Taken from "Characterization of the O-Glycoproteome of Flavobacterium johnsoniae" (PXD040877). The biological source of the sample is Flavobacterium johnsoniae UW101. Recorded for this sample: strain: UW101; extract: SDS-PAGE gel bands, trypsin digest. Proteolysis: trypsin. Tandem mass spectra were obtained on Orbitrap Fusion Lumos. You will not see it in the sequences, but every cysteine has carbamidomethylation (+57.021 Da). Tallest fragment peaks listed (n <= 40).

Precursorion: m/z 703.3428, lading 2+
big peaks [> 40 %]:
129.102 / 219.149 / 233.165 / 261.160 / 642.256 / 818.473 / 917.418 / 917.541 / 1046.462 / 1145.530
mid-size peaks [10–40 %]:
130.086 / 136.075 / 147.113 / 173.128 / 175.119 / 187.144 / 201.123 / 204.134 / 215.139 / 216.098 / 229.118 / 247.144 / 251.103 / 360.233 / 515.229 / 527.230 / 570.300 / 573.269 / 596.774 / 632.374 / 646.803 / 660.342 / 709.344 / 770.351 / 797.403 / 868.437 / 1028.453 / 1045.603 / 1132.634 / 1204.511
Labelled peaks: 147.113 y1+ +K; 204.134 y2+ +G; 527.230 y4+ +CY; 642.256 y5+ +D; 770.351 y6+ +K; 917.418 y7+ +F; 1046.462 y8+ +E; 1145.530 y9+ +V; 573.269 y9++; 646.803 y10++ +F; 261.160 b2+ +LF; 129.102 y1-H2O+; 130.086 y1-NH3+; 1028.453 y8-H2O+; 233.165 a2+; 201.123 int VE-CO; 219.149 int FV-CO; 229.118 int VE; 247.144 int FV; 136.075 imm Y
Call: LFVEFKDCYGK [0.99]
Mass error: -2.6 ppm
Cleavages seen: 9 of 10
Observed mass: 1404.671 Da
Order not fixed by the main ion series: C8-Y9